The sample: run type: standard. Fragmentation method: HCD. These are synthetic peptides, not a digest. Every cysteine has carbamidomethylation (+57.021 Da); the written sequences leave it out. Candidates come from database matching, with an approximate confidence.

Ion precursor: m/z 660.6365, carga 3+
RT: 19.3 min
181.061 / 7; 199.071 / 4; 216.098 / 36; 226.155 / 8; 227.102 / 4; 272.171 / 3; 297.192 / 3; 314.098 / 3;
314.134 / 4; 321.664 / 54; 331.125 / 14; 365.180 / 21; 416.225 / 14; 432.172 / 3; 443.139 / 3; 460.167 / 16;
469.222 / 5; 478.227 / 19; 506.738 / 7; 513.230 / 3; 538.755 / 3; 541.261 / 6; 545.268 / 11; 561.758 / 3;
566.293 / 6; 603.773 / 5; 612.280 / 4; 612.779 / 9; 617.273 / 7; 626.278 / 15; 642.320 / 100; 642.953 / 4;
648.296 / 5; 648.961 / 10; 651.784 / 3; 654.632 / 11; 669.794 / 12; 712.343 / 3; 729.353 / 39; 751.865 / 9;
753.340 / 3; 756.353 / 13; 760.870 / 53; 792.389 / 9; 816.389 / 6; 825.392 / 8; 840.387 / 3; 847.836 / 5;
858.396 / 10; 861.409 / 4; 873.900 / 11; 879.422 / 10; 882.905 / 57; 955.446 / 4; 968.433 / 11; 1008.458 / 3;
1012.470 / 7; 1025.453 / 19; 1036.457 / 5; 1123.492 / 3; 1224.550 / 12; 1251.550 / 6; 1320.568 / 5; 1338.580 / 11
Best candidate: SQDEPKAPDGPESPEGSPR
Confidence: 99%
PTMs: none | Formula: C81H126N24O34 | Monoisotopic mass: 1978.8868 Da | Mass error: +0.4 ppm | Matched intensity: 90%
Identified fragments: b2-NH3+ (199.071); b2+ (216.098); internal PK (226.155); internal EP (227.102); y2+ (272.171); internal PKA (297.192); b3-NH3+ (314.098); internal PES (314.134); y6++ (321.664); b3+ (331.125); y7++ (365.180); y4+ (416.225); a4+ (432.172); b4-NH3+ (443.139); b4+ (460.167); y9-H2O++ (469.222); y9++ (478.227); y10++ (506.738); b10++ (513.230); y5+ (545.268); b11++ (561.758); internal PKAPDG (566.293); y12-H2O++ (603.773); y12++ (612.779); b12-H2O++ (617.273); b12++ (626.278); y6+ (642.320); y13++ (648.296); precursor-H2O+++ (654.632); b13++ (669.794); y14++ (712.343); y7+ (729.353); y15-H2O++ (751.865); b7+ (756.353); y15++ (760.870); y16-H2O++ (816.389); y16++ (825.392); y8-H2O+ (840.387); y8+ (858.396); y17-H2O++ (873.900); y17++ (882.905); y9+ (955.446); b9+ (968.433); y10+ (1012.470); b10+ (1025.453); y12+ (1224.550); b12+ (1251.550); b13-H2O+ (1320.568); b13+ (1338.580)